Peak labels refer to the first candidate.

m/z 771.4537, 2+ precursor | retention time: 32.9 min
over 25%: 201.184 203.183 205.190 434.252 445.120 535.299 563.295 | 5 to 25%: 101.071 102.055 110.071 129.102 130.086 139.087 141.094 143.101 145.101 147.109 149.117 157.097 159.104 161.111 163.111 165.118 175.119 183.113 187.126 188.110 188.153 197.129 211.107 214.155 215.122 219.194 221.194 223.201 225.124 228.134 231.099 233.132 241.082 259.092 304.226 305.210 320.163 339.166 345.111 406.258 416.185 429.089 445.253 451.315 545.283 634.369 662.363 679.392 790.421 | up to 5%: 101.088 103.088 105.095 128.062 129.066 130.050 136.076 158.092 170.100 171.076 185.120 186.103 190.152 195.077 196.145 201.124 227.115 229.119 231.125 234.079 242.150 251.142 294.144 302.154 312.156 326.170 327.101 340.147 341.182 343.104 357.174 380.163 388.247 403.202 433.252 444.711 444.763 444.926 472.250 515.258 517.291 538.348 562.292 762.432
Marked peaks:
451.315 y1 +K(itraq8)
538.348 y2 +S
434.252 b1 +(itraq8)-E
563.295 b2 +E
662.363 b3 +V
790.421 b4 +Q
545.283 b2-18
406.258 a1
535.299 a2
634.369 a3
762.432 a4
339.166 internal EVQ-18
357.174 internal EVQ
101.071 Imm-Q
102.055 Imm-E
305.210 whole tag
Interpretation: (itraq8)-EEVQLTSK(itraq8)
P(correct): 0.99
Elemental formula: C53[13C]14H116N16[15N]2O22
Calculated monoisotopic mass: 1540.8922 Da
Precursor error: +0.4 ppm
Bond coverage: 6 of 7
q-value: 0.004
Measured neutral mass: 1540.893 Da
Stretches of unproven order: L5-T6

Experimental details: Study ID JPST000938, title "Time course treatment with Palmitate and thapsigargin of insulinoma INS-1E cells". The sample is from Rattus rattus. The sample: material: INS-1E insulinoma cells; strain: INS-1E. Digestion protease: trypsin. Fragment spectra were generated by HCD and measured on LTQ Orbitrap Velos.